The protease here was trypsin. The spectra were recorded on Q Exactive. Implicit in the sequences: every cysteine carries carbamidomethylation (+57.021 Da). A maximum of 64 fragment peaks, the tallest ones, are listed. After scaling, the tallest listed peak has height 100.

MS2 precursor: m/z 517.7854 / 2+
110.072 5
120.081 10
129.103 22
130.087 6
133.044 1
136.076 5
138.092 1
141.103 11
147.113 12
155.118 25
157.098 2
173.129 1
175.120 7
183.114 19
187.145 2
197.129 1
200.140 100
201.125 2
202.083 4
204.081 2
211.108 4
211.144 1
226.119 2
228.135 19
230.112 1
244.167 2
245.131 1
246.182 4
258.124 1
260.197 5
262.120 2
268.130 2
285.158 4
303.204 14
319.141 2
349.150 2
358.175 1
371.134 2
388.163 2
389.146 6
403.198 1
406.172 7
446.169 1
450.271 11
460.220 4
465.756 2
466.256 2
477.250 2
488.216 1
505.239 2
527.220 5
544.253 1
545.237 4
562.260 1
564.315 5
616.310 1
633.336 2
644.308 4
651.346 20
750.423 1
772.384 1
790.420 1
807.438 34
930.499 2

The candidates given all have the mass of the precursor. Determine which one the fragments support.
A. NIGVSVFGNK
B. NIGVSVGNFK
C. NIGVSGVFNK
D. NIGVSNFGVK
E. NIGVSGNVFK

Answer: D, NIGVSNFGVK.

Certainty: near certain, 99%
Fragment assignments:
* 120.081 = imm. F
* 129.103 = y1-H2O
* 130.087 = y1-NH3
* 147.113 = y1
* 157.098 = GV internal
* 200.140 = a2
* 202.083 = SN internal
* 211.108 = b2-NH3
* 228.135 = b2
* 246.182 = y2
* 262.120 = NF internal
* 268.130 = b3-NH3
* 285.158 = b3
* 303.204 = y3
* 319.141 = NFG internal
* 349.150 = SNF internal
* 358.175 = GVSN internal
* 406.172 = SNFG internal
* 450.271 = y4
* 564.315 = y5
* 633.336 = y6-H2O
* 651.346 = y6
* 750.423 = y7
* 790.420 = y8-NH3
* 807.438 = y8